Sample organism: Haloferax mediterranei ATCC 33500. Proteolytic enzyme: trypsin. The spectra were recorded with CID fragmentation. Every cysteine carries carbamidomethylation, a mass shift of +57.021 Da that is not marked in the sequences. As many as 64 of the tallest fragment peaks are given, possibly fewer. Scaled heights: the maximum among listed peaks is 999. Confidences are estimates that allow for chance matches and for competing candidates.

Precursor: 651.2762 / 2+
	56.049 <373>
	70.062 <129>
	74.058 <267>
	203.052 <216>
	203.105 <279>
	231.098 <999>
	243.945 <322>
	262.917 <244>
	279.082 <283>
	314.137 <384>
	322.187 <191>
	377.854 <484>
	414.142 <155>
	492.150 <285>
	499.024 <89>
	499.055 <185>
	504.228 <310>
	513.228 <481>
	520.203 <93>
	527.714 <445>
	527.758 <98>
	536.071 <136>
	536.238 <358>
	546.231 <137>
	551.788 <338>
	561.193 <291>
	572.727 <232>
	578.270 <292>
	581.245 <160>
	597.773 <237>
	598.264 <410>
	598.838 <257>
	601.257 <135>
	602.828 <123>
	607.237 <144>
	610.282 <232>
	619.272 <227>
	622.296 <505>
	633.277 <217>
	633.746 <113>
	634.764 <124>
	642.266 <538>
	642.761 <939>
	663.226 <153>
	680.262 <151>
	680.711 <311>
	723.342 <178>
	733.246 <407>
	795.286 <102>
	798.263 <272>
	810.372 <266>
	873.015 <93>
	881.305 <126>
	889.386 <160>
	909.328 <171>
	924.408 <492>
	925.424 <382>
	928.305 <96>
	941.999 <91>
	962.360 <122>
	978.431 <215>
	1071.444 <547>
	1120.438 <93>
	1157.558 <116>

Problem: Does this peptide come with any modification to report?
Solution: Yes. Mods: oxidation on M3.

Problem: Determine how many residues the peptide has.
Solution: Number of residues: 11.

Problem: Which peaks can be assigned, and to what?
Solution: {"203.105": "a2", "231.098": "b2", "314.137": "b3-CH4SO", "322.187": "y2", "504.228": "y9-CH4SO²⁺", "527.714": "y9-NH3²⁺", "536.238": "y9²⁺", "561.193": "b5-H2O", "619.272": "p-CH4SO²⁺", "622.296": "y5", "642.266": "p-H2O²⁺", "642.761": "p-NH3²⁺", "663.226": "b6-NH3", "680.262": "b6", "723.342": "y6", "810.372": "y7", "909.328": "b8", "924.408": "y8", "962.360": "b9-H2O", "1071.444": "y9"}

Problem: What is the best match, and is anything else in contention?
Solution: TEM(ox)NSTNDAFR (very strong, 99%)

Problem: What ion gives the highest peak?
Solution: mz=231.098; ion=b2; description=the first 2 residues (TE), charge 1+

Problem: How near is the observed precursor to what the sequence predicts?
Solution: Error +1.9 ppm vs. calculated m/z 651.2750.

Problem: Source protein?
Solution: Gas vesicle protein C (gvpC, Q02228), residues 53 to 63.

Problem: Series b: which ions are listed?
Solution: b2, b6 and b8.